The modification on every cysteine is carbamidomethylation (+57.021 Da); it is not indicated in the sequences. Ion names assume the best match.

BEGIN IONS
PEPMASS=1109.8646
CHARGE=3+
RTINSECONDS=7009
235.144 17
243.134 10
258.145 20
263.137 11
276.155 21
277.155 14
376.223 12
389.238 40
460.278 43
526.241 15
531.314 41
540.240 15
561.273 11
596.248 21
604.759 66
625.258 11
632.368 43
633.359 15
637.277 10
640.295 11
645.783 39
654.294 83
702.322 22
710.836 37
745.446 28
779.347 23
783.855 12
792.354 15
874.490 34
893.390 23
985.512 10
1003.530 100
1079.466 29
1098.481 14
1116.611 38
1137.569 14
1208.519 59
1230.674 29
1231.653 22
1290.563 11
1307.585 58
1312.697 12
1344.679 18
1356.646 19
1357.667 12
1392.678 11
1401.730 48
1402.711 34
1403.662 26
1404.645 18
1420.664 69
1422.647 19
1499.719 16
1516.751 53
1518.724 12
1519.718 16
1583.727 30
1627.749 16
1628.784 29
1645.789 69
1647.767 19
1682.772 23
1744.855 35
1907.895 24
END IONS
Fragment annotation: 276.16 = y2 +EK, 389.24 = y3 +L, 460.28 = y4 +A, 531.31 = y5 +A, 632.37 = y6 +T, 745.45 = y7 +L, 874.49 = y8 +E, 1003.53 = y9 +E, 1116.61 = y10 +I, 1230.67 = y11 +N, 1344.68 = y12 +N, 1401.73 = y13 +G, 1516.75 = y14 +D, 1645.79 = y15 +E, 1744.86 = y16 +V, 1907.90 = y17 +Y, 561.27 = b4, 779.35 = b6 +AM(ox), 893.39 = b7 +N, 1079.47 = b8 +W, 540.24 = b8++, 1208.52 = b9 +E, 604.76 = b9++, 1307.59 = b10 +V, 654.29 = b10++, 1420.66 = b11 +L, 710.84 = b11++, 1583.73 = b12 +Y, 792.35 = b12++, 1682.77 = b13 +V, 258.15 = y2-H2O, 985.51 = y9-H2O, 1499.72 = y14-NH3, 1627.75 = y15-H2O, 1628.78 = y15-NH3, 596.25 = b9-NH3++, 1290.56 = b10-NH3, 645.78 = b10-NH3++, 1403.66 = b11-NH3, 702.32 = b11-NH3++, 783.86 = b12-NH3++, 1392.68 = a11, 235.14 = int(YV-CO), 243.13 = int(IE), 263.14 = int(YV), 277.16 = int(LY), 376.22 = int(VLY)
Likeliest peptide: QRFEAM(ox)NWEVLYVEDGNNIEELTAALEK
Probability correct: 0.99
Modified residues: oxidation on M6
Chemical formula: C146H223N37O50S
Theoretical neutral mass: 3326.5765 Da
Error: -1.4 ppm
Bond coverage: 22 of 27
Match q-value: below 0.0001
Protein: Transketolase (BATR1942_06975, A0ABM5LWU4)
Taxon: Bacillus atrophaeus

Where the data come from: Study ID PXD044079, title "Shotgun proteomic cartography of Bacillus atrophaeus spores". The biological material was derived from Bacillus atrophaeus ATCC 9372. Conditions of this sample: strain: ATCC 9372; material: spores; extract: SDS-PAGE single band, trypsin digest. For digestion, trypsin was used. The instrument used was Q Exactive HF.